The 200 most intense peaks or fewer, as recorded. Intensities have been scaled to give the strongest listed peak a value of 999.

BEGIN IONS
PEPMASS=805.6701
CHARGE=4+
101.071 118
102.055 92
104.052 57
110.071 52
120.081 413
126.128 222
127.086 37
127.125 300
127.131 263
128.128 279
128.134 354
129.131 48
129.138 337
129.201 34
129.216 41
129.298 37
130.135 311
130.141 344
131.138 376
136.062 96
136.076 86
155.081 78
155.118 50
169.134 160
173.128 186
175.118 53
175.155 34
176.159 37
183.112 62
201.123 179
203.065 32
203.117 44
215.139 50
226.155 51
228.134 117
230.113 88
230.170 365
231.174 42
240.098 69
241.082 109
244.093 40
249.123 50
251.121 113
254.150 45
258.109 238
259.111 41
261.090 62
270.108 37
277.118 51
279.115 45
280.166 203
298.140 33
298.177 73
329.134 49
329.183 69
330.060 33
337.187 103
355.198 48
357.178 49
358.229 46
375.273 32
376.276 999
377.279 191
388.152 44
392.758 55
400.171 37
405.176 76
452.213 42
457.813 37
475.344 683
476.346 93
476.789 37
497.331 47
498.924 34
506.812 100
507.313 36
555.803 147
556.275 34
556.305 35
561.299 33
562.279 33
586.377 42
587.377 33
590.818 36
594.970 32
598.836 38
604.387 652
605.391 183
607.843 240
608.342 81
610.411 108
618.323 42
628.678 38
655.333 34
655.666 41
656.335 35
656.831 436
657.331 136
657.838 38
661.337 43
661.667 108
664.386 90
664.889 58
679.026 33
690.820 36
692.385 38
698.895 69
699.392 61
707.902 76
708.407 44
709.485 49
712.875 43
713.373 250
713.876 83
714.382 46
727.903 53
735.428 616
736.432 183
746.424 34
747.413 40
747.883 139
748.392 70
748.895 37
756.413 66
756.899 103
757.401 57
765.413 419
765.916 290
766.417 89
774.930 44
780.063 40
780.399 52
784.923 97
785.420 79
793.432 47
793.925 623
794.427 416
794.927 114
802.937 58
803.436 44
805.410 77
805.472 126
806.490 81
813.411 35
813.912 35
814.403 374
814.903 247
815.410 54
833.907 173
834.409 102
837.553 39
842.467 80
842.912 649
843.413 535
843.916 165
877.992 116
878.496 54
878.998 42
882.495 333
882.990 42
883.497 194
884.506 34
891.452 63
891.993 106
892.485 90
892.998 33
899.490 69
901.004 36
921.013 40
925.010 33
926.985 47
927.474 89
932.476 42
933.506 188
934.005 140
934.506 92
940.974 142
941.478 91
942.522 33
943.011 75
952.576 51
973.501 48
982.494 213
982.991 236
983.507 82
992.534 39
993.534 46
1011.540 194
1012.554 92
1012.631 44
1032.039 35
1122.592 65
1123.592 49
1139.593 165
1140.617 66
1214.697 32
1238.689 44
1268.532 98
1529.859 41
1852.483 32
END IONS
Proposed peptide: [+229.1629]-QK[+229.1629]S[+79.9663]LDSDLSDGPVTVQEFMEVK[+229.1629]
Certainty: 0.99
Next best: none
Elemental formula: C129[13C]12H231N29[15N]3O48PS; Calculated mass: 3218.6390 Da; Precursor error: +3.8 ppm; Protein match: ARF GTPase-activating protein GIT2 (Git2, Q66H91); Location: 413-434; Organism: Rattus norvegicus; Observed mass: 3218.651 Da
Peaks accounted for: 376.276 (y1) | 475.344 (y2) | 604.387 (y3) | 735.428 (y4) | 1011.540 (y6) | 1139.593 (y7) | 358.229 (b1) | 555.803 (b5++) | 656.831 (b7++) | 713.373 (b8++) | 814.403 (b10++) | 842.912 (b11++) | 940.974 (b13++) | 586.377 (y3-H2O) | 993.534 (y6-H2O) | 561.299 (y7-H2O++) | 392.758 (b3-H3PO4++) | 506.812 (b5-H3PO4++) | 607.843 (b7-H3PO4++) | 664.386 (b8-H3PO4++) | 707.902 (b9-H3PO4++) | 747.883 (b9-H2O++) | 765.413 (b10-H3PO4++) | 793.925 (b11-H3PO4++) | 833.907 (b11-H2O++) | 891.993 (b13-H3PO4++) | 982.494 (b14-H2O++) | 127.086 (int. GP-CO) | 155.081 (int. GP) | 173.128 (int. LS-CO) | 183.112 (int. LS-H2O) | 201.123 (int. LS) | 203.065 (int. DS) | 228.134 (int. VQ) | 230.113 (int. QE-CO) | 240.098 (int. QE-H2O) | 249.123 (int. EF-CO) | 251.121 (int. FM-CO) | 254.150 (int. GPV) | 258.109 (int. QE) | 261.090 (int. ME) | 270.108 (int. DGP) | 277.118 (int. EF) | 279.115 (int. FM) | 280.166 (int. PVT-H2O) | 298.177 (int. PVT) | 329.183 (int. TVQ) | 355.198 (int. GPVT) | 357.178 (int. VQE) | 405.176 (int. QEF) | 101.071 (immonium Q) | 102.055 (immonium E) | 104.052 (immonium M) | 120.081 (immonium F) | 230.170 (tag ion) | 126.128 (tag reporter) | 127.125 (tag reporter) | 127.131 (tag reporter) | 128.128 (tag reporter) | 128.134 (tag reporter) | 129.131 (tag reporter) | 129.138 (tag reporter) | 130.135 (tag reporter) | 130.141 (tag reporter) | 131.138 (tag reporter) | 231.174 (tag ion isotope) | 259.111 (int. QE isotope) | 377.279 (y1 isotope) | 476.346 (y2 isotope) | 507.313 (b5-H3PO4++ isotope) | 556.305 (b5++ isotope) | 587.377 (y3-H2O isotope) | 605.391 (y3 isotope) | 608.342 (b7-H3PO4++ isotope) | 657.331 (b7++ isotope) | 657.838 (b7++ 2nd isotope) | 664.889 (b8-H3PO4++ isotope) | 708.407 (b9-H3PO4++ isotope) | 713.876 (b8++ isotope) | 714.382 (b8++ 2nd isotope) | 736.432 (y4 isotope) | 765.916 (b10-H3PO4++ isotope) | 766.417 (b10-H3PO4++ 2nd isotope) | 794.427 (b11-H3PO4++ isotope) | 794.927 (b11-H3PO4++ 2nd isotope) | 814.903 (b10++ isotope) | 815.410 (b10++ 2nd isotope) | 834.409 (b11-H2O++ isotope) | 843.413 (b11++ isotope) | 843.916 (b11++ 2nd isotope) | 941.478 (b13++ isotope) | 982.991 (b14-H2O++ isotope)

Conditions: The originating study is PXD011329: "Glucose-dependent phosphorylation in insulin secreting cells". The sample analysed here came from Rattus norvegicus. The sample: strain: INS-1E; material: cell lysate; medium: Krebs-Ringer bicarbonate HEPES buffer; extract: TiO2 phosphopeptide-enriched; multiplexed conditions: high glucose 16.7 mM and low glucose 2.5 mM at 5, 30 and 60 min. Proteins were cut into peptides with trypsin. The instrument in this experiment was LTQ Orbitrap Elite.